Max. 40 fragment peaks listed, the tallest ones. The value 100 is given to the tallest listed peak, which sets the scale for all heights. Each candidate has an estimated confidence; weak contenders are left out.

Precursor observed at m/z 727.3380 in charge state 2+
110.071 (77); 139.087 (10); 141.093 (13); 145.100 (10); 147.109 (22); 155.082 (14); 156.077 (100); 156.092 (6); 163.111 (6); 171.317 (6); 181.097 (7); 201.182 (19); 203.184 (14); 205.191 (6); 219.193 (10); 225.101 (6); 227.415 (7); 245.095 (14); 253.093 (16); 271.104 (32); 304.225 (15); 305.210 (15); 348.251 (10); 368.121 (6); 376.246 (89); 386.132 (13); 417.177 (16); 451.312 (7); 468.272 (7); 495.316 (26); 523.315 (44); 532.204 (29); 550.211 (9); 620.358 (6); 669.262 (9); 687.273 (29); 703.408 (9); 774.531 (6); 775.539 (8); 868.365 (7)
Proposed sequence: (itraq8)-AFPM(ox)PGFDDH
Probability: 99%
Modifications: an iTRAQ 8-plex tag on the N-terminus and oxidation on M4 | Theoretical neutral mass: 1452.6651 Da | Matched intensity: 73% | Backbone bonds with an ion: 6 of 9 | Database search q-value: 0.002 | Protein match: Serine hydroxymethyltransferase (SHMT2, A0A452DPN1) | Location: 493-502 | Taxon: Capra hircus
Fragment annotation: 110.071 immonium H | 155.082 internal PG | 156.077 y1+ | 245.095 internal PM(ox) | 253.093 y2-H2O+ | 271.104 y2+ | 305.210 intact tag | 348.251 a1+ | 368.121 y3-H2O+ | 376.246 b1+ | 386.132 y3+ | 417.177 internal PGFD | 495.316 a2+ | 523.315 b2+ | 532.204 internal PGFDD | 669.262 y6-H2O+ | 687.273 y6+ | 703.408 b4-CH4SO+

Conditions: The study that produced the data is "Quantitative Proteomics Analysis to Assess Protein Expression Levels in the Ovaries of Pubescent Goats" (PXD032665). The specimen is from Capra hircus. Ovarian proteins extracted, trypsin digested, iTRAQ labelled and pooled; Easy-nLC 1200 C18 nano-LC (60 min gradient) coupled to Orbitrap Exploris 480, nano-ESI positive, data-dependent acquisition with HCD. Conditions of this sample: strain: Anhui white goat; material: ovary; itraq mix: prepubertal and pubertal ovaries. Proteolytic enzyme: trypsin.